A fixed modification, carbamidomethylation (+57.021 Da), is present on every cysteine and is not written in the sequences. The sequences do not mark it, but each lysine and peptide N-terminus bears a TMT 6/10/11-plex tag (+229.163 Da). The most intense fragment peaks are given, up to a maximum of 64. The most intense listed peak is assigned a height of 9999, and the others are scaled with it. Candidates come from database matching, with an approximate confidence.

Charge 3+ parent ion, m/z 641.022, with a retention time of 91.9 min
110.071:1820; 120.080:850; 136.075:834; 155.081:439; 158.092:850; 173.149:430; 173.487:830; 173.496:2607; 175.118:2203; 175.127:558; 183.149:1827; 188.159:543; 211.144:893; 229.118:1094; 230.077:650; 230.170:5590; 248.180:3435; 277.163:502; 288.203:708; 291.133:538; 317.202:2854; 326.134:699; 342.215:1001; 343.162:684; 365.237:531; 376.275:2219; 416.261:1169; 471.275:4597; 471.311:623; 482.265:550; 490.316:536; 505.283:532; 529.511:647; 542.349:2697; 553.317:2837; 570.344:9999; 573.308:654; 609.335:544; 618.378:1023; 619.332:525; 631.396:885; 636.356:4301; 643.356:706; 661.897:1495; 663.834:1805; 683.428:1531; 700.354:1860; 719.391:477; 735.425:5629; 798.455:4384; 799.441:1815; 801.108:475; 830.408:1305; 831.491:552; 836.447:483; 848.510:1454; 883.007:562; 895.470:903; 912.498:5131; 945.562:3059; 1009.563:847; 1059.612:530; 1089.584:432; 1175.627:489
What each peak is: b4 at 570.344, y6-CH4SO at 735.425, tag ion at 230.170, b7 at 912.498, b3 at 471.275, b6 at 798.455, y5-CH4SO at 636.356, y8-CH4SO at 945.562, b1 at 317.202, y4 at 553.317, a4 at 542.349, y1 at 175.118, y5 at 700.354, int PL-CO at 183.149, Imm-H at 110.071, b5 at 683.428, y7-CH4SO at 848.510, y3 at 416.261, int ID at 229.118, b7-NH3 at 895.470, int PL at 211.144, y1-NH3 at 158.092, y2 at 288.203, int IDN at 343.162, int DN at 230.077, y8²⁺ at 505.283, y4²⁺ at 277.163, int PG at 155.081
Proposed sequence: SPGVIDNPLVM(ox)HQLR
Probability: 99%
Modified residues: oxidation on M11
Chemical formula: C81[13C]4H142N23[15N]O24S
Theoretical neutral mass: 1920.0454 Da
Cleavages seen: 11 of 14
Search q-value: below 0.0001
Measured neutral mass: 1920.044 Da

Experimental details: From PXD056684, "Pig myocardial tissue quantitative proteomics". The biological material was derived from Sus scrofa domesticus. Myocardial proteins were digested with trypsin on 30K filters and labelled with TMT10plex. Peptides were separated on a 50 cm C18 nano-column with a 300 min gradient and analysed on an Orbitrap Fusion by DDA with HCD fragmentation. Conditions of this sample: strain: Large White; material: myocardial tissue. The proteins underwent trypsin digestion. These are HCD spectra acquired on Orbitrap Fusion.